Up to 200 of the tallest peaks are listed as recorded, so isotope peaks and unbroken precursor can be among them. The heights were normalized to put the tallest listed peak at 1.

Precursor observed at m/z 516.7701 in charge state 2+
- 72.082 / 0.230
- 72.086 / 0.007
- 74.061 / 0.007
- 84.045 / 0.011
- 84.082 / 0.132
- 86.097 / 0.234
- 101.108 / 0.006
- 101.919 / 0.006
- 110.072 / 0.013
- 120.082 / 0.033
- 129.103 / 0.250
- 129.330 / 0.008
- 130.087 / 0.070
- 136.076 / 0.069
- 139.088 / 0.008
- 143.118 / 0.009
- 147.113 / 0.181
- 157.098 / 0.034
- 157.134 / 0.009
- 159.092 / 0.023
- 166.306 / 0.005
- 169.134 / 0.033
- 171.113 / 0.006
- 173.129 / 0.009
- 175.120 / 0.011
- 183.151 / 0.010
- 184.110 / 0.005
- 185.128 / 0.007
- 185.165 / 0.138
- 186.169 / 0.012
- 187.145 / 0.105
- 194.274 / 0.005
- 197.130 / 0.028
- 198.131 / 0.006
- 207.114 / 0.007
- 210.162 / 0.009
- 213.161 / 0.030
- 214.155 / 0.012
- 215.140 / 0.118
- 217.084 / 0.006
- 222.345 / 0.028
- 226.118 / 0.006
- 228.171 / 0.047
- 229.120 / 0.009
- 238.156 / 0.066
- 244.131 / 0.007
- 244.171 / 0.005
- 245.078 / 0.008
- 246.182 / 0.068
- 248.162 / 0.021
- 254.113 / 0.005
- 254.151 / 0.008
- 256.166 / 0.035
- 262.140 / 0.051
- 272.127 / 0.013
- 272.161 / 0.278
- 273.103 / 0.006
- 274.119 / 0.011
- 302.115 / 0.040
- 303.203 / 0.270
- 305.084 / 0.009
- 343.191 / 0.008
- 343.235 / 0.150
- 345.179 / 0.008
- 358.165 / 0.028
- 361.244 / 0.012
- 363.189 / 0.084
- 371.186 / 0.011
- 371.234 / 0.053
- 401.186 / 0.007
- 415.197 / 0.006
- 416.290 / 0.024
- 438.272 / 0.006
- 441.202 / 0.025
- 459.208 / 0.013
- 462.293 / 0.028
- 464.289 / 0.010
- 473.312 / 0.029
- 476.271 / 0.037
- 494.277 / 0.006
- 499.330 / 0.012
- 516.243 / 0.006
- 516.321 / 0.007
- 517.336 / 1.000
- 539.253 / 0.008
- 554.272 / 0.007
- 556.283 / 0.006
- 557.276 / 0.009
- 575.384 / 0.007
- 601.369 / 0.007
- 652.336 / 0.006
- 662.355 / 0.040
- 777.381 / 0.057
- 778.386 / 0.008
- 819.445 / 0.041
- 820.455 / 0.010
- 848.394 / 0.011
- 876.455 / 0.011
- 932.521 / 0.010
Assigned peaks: y1 147.113, y2 262.140, y3 363.189, y4 476.271, y5 662.355, y6 777.381, y7 876.455, b1 157.098, b2 256.166, b4 557.276, y1-NH3 130.087, y2-H2O 244.131, y3-H2O 345.179, b2-H2O 238.156, b5-H2O 652.336, a1 129.103, a2 228.171, int. LT-CO 187.145, int. LT-H2O 197.130, int. LT 215.140, int. TD 217.084, int. DW-CO 274.119, int. DW 302.115, int. VDW 401.186, int. DWL 415.197, immonium V 72.082, immonium T 74.061, immonium K-NH3 84.082, immonium L/I 86.097, immonium K 101.108, immonium W 159.092, y6+i 778.386
Call: [Formyl]-KVDWLTDK [0.70]; K[Formyl]VDWLTDK [0.20]
Localization is not certain.
Neutral mass: 1031.526 Da

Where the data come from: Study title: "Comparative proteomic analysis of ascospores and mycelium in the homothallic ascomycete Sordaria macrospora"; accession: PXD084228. The sample was obtained from Sordaria macrospora. Experimental condition: genotype: wild type; medium: SWG medium. The sample was digested using trypsin. Mass spectrometer Q Exactive HF, fragmentation HCD.